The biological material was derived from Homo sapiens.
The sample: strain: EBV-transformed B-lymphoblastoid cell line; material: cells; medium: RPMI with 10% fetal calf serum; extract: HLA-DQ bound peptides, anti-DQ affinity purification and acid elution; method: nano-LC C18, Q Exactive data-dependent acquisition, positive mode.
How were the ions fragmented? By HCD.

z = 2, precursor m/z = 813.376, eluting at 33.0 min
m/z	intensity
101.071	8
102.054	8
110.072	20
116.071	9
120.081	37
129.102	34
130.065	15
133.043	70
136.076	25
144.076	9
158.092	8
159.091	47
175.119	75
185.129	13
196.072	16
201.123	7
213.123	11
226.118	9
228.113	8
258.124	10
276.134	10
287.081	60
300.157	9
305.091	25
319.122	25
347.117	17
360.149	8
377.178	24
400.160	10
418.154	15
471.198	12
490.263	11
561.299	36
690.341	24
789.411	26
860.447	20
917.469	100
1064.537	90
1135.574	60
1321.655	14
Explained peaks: 175.119 y1; 377.178 y3; 490.263 y4; 561.299 y5; 690.341 y6; 789.411 y7; 860.447 y8; 917.469 y9; 1064.537 y10; 1135.574 y11; 1321.655 y12; 305.091 b3; 158.092 y1-NH3; 360.149 y3-NH3; 287.081 b3-H2O; 185.129 AI internal; 201.123 IS internal; 258.124 WA internal; 276.134 AFG internal; 300.157 AVE internal; 319.122 C(+57.02)W-CO internal; 347.117 C(+57.02)W internal; 418.154 C(+57.02)WA internal; 102.054 immonium E; 120.081 immonium F; 133.043 immonium C(cam); 159.091 immonium W
Best hit: GSC(+57.02)WAFGAVEAISDR (secure, 99%)
PTMs: carbamidomethylation on C3; Monoisotopic mass: 1624.7304 Da; Intensity explained: 82%; From protein: Cathepsin B (CTSB, P07858); Location: 106-120